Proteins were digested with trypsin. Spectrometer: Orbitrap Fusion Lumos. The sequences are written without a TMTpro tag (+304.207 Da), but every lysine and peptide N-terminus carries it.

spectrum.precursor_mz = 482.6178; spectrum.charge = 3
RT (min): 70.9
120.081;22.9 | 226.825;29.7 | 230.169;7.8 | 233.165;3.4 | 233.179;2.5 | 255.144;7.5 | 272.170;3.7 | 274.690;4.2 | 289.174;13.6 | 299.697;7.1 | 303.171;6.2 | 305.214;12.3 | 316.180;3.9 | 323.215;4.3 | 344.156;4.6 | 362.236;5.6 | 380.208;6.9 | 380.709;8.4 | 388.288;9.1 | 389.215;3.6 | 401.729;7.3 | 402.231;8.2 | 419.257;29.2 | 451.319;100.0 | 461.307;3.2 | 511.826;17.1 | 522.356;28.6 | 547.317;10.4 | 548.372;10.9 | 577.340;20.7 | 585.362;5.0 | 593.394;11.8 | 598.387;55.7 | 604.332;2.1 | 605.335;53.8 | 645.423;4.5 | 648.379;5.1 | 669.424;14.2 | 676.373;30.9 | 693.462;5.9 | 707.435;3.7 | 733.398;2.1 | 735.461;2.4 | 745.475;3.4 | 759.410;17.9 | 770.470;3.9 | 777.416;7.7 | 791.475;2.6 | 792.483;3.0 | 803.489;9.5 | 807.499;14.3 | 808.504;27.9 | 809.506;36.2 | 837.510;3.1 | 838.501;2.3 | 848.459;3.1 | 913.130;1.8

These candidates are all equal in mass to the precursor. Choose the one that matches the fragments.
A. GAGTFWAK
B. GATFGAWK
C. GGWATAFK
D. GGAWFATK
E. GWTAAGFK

GGWATAFK, candidate C.

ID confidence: 0.99
Peak annotations: y(1) +K (451.319); y(2) +F (598.387); y(2)(2+) (299.697); y(3) +A (669.424); y(4) +T (770.470); b(1) +G (362.236); b(2) +G (419.257); b(3) +W (605.335); b(4) +A (676.373); b(5) +T (777.416); b(6) +A (848.459); b(5)-18 (759.410); a(3) (577.340); a(4) (648.379); imm. F (120.081); intact tag (305.214)